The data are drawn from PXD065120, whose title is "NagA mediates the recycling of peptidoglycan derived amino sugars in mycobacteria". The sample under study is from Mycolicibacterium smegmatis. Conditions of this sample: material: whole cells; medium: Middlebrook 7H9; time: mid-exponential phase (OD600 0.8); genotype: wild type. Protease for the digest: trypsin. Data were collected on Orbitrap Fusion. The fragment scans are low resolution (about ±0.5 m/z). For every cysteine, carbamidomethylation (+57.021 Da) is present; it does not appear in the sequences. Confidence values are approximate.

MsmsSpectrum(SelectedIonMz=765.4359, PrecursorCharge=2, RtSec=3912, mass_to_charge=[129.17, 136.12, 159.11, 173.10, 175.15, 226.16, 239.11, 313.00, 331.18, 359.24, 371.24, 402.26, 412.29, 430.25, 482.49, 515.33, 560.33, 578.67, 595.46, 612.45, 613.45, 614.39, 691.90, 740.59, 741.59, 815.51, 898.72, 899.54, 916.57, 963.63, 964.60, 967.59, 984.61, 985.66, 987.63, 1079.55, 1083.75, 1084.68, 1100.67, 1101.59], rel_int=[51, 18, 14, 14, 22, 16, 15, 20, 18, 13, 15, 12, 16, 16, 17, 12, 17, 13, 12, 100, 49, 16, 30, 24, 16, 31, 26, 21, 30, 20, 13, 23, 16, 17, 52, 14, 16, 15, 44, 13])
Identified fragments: {"173.10": "b2", "175.15": "y1", "331.18": "b4", "402.26": "a5", "412.29": "b5-H2O", "430.25": "b5", "515.33": "a6", "560.33": "y6", "614.39": "b7", "815.51": "y9", "916.57": "y10", "987.63": "y11", "1100.67": "y12", "1101.59": "y12 M+1"}
Top hit: TASAVIATGVVGGLASR
Confidence: secure, 99%
Modifications: none; Calculated monoisotopic mass: 1528.8573 Da; Error: -0.0 ppm; Intensity explained: 34%; Bond coverage: 8 of 16; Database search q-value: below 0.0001; Source protein: Tryptophan-rich sensory protein (MSMEG_1131, A0QRI7); Residues: 9-25; Observed mass: 1528.857 Da; Residues the ladder does not order: T1-A2, S3-A4, G9-V11, G12-S16